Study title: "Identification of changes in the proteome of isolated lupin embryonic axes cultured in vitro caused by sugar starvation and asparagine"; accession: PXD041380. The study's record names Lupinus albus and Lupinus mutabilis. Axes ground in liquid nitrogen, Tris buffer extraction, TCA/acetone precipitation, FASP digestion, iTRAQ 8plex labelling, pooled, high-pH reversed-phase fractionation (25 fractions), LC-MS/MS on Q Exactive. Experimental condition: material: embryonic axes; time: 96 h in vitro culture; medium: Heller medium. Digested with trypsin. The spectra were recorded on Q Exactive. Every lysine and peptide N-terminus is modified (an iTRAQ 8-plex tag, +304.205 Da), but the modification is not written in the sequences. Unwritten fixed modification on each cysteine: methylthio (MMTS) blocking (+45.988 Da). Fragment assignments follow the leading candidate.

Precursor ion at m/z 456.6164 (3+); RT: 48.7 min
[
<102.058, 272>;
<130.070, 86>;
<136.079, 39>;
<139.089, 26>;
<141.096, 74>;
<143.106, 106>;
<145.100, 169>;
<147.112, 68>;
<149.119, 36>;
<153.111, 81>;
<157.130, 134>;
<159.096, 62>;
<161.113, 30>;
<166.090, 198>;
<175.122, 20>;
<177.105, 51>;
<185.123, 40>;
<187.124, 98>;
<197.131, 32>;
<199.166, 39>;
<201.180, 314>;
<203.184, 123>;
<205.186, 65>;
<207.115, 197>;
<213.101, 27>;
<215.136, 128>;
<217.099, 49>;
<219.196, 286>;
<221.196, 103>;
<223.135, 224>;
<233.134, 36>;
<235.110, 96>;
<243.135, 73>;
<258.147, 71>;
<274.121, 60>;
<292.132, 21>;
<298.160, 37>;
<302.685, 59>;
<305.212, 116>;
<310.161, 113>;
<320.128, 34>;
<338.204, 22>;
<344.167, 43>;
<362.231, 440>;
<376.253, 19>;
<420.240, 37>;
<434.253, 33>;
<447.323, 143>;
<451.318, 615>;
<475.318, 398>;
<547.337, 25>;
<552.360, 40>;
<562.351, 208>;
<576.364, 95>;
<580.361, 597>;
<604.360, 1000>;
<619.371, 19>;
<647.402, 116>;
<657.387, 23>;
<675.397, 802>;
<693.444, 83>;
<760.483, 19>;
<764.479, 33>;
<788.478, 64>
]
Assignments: 604.360 is b3; 675.397 is b4; 451.318 is y1; 580.361 is y2; 362.231 is b1; 475.318 is b2; 562.351 is y2-H2O; 447.323 is a2; 647.402 is a4; 305.212 is whole tag; 576.364 is a3; 693.444 is y3; 243.135 is LE internal; 788.478 is b5; 764.479 is y4; 657.387 is b4-H2O; 760.483 is a5
Matches: {"GLEALEK": "50%", "GLEAIEK": "50%"}
The sequence fits with Ile and with Leu.